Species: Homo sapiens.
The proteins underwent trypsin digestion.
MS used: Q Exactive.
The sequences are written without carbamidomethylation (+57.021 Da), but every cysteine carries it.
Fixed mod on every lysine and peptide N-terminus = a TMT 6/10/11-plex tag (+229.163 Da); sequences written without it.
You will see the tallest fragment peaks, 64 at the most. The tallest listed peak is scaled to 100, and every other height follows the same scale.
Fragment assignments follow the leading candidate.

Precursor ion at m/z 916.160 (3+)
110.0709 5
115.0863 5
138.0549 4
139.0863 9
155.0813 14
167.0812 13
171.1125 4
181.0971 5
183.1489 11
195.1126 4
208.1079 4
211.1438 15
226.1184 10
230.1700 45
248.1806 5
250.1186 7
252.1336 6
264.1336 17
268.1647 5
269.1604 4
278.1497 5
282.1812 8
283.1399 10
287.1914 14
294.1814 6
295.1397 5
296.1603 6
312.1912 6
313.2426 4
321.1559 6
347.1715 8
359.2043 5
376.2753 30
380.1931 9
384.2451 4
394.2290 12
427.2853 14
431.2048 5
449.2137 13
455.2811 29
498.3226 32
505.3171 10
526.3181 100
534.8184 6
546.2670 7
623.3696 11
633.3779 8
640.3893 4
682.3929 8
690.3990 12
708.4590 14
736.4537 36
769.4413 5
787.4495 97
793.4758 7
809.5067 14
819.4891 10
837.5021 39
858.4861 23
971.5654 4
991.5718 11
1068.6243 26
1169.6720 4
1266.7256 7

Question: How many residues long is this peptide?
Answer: Residues: 23.

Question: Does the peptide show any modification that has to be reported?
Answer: Yes, the peptide carries phosphorylation on S12.

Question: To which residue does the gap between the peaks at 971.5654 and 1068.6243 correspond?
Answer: The match is proline (P): gap 97.0589, residue mass 97.0528.

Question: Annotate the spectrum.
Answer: 155.08 -> int PG; 183.15 -> int PL-CO; 195.11 -> int PP; 211.14 -> int PL; 226.12 -> int PQ; 230.17 -> intact tag; 252.13 -> int PGP; 278.15 -> int PPT-H2O; 282.18 -> int APL; 283.14 -> int GPQ; 287.19 -> b1; 294.18 -> int PLT-H2O; 296.16 -> int PPT; 312.19 -> int PLT; 376.28 -> y1; 380.19 -> int PGPQ; 384.25 -> b2; 394.23 -> y5^2+; 427.29 -> a3; 455.28 -> b3; 498.32 -> a4; 505.32 -> y2; 526.32 -> b4; 534.82 -> y8^2+; 623.37 -> b5; 633.38 -> y3; 682.39 -> y11^2+; 690.40 -> y4; 708.46 -> a6; 736.45 -> b6; 769.44 -> y5-H2O; 787.45 -> y5; 809.51 -> a7; 819.49 -> b7-H2O; 837.50 -> b7; 858.49 -> y6; 971.57 -> y7; 991.57 -> b9; 1068.62 -> y8; 1169.67 -> y9; 1266.73 -> y10

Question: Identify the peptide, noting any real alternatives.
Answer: GPAAPLTPGPQS[Phospho]PPTPLAPGQEK [near certain]

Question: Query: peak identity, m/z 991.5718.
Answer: At m/z 991.5718: b9, corresponding to the first 9 residues (GPAAPLTPG), charge 1+.

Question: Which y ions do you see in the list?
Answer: y1, y2, y3, y4, y5, y6, y7, y8, y9, y10 and y11.

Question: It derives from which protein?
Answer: Deformed epidermal autoregulatory factor 1 homolog (DEAF1, O75398), residues 165 to 187.

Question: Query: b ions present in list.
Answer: b1, b2, b3, b4, b5, b6, b7 and b9.